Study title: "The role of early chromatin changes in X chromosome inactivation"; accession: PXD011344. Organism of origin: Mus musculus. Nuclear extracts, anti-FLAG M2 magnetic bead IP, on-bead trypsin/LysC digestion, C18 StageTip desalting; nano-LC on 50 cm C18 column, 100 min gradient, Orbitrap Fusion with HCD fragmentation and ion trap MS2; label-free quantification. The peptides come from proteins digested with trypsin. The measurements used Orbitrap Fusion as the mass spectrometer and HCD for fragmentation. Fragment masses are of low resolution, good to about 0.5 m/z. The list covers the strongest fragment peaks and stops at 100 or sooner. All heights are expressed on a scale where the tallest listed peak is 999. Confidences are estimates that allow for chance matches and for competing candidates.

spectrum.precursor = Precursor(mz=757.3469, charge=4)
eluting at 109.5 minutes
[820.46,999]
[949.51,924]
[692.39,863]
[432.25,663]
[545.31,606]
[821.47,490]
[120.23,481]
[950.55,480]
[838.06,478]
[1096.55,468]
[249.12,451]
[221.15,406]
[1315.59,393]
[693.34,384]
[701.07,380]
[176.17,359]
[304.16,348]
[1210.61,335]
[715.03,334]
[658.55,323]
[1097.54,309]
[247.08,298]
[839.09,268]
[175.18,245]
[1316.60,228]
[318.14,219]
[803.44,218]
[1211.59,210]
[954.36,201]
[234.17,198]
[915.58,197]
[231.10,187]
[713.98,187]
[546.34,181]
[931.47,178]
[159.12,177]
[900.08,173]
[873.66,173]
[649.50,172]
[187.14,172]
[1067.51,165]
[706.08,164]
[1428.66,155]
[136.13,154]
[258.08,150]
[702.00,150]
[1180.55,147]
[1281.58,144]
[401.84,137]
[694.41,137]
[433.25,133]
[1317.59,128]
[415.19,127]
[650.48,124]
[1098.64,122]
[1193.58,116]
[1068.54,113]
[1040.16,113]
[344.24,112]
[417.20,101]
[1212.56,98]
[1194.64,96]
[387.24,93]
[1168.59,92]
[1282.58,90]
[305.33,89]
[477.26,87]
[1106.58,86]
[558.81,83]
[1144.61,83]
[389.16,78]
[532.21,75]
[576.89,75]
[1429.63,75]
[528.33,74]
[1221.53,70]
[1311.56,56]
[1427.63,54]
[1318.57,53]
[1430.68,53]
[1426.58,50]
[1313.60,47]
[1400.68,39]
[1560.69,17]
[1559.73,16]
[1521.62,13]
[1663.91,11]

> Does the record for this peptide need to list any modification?
No, there is none to report.

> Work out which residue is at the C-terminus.
R (arginine).

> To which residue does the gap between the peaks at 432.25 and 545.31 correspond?
It works out to 113.06, which fits leucine or isoleucine (L/I) (residue mass 113.08).

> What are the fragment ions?
imm. F: 120.23
y(1): 175.18
a(2): 221.15
b(2)-H2O: 231.10
b(2): 249.12
y(2): 304.16
b(3)-H2O: 344.24
y(3)-NH3: 415.19
y(3): 432.25
y(3) isotope: 433.25
b(4): 477.26
y(4)-NH3: 528.33
y(4): 545.31
y(4) isotope: 546.34
b(12)++: 658.55
y(5): 692.39
y(5) isotope: 693.34
b(13)-H2O++: 706.08
b(13)++: 715.03
y(6)-NH3: 803.44
y(6): 820.46
y(6) isotope: 821.47
b(15)++: 838.06
b(16)++: 873.66
b(17)-H2O++: 900.08
b(8): 915.58
y(7)-H2O: 931.47
y(7): 949.51
y(7) isotope: 950.55
y(8): 1096.55
y(8) isotope: 1097.54
y(9)-NH3: 1193.58
y(9)-NH3 isotope: 1194.64
y(9): 1210.61
y(9) isotope: 1211.59
y(10): 1281.58
y(10) isotope: 1282.58
b(12): 1315.59
b(12) isotope: 1316.60
a(13): 1400.68
b(25)++: 1426.58
b(13): 1428.66
b(13) isotope: 1429.63
b(14): 1559.73
b(14) isotope: 1560.69

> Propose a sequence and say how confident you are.
FTLDCTHPVEDGIMDAANFEQFLQER
Assignment confidence: almost certain